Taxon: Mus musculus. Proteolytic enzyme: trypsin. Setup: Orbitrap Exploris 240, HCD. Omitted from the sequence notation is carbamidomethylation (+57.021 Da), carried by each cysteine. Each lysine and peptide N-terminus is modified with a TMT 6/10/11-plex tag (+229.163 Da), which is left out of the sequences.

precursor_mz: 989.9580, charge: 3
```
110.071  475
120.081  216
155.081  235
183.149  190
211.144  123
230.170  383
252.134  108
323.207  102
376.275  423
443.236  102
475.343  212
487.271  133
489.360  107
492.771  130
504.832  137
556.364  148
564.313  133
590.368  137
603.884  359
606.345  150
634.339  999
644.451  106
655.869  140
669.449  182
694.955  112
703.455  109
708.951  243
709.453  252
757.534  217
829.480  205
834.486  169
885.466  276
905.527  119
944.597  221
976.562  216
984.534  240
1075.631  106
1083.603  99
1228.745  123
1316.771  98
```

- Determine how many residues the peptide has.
  The peptide is 22 residues long.

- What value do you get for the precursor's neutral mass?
  Applying (m/z − 1.00728) × 3 yields 2966.852 Da.

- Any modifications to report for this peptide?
  Modifications to report: none.

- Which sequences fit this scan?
  GKLPPGPTPLPIIGNILQIDVK 99%

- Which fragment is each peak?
  230.170: tag ion, 252.134: int. PPG, 376.275: y1, 475.343: y2, 504.832: b6++, 590.368: y3, 603.884: b8++, 644.451: b2, 703.455: y4, 708.951: b10++, 709.453: b10++ M+1, 757.534: b3, 944.597: y6, 1228.745: y9

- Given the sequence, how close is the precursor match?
  The error is +0.6 ppm, given a calculated m/z of 989.9574.